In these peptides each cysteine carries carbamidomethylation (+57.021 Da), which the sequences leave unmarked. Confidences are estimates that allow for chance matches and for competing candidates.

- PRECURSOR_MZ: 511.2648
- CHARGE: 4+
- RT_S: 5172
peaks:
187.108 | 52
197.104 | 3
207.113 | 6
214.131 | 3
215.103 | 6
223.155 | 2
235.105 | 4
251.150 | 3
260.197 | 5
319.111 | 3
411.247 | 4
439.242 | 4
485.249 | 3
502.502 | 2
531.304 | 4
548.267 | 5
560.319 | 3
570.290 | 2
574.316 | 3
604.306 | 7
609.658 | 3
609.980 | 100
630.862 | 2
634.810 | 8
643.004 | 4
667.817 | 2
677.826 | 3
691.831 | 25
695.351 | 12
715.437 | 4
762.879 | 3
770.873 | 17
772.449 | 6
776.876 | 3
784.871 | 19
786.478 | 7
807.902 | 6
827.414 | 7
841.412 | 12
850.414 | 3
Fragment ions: 260.20 [y2], 560.32 [y4], 695.35 [y11 2+], 807.90 [y13 2+], 609.98 [y15 3+], 643.00 [y16 3+], 215.10 [b2], 677.83 [b12 2+], 187.11 [a2], 214.13 [int GR], 439.24 [int GRPQ]
Best candidate: DVGRPQPGREN[+0.9840]FQNWLK, 0.90
Monoisotopic mass: 2041.0130 Da | Mass error: +8.4 ppm | Explained intensity: 54% | Precursor neutral mass: 2041.030 Da | Order not shown by the fragments: G3-R4, P5-Q6, P7-F12, N14-W15, L16-K17

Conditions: Sample from Homo sapiens. Conditions of this sample: run type: fraction series; material: cell lysate tryptic digest; method: 2D SCX-RP UHPLC-MS/MS, long gradients; fraction: SCX 500 mM salt step. Proteins were subjected to digestion with trypsin. The spectra were recorded with HCD fragmentation.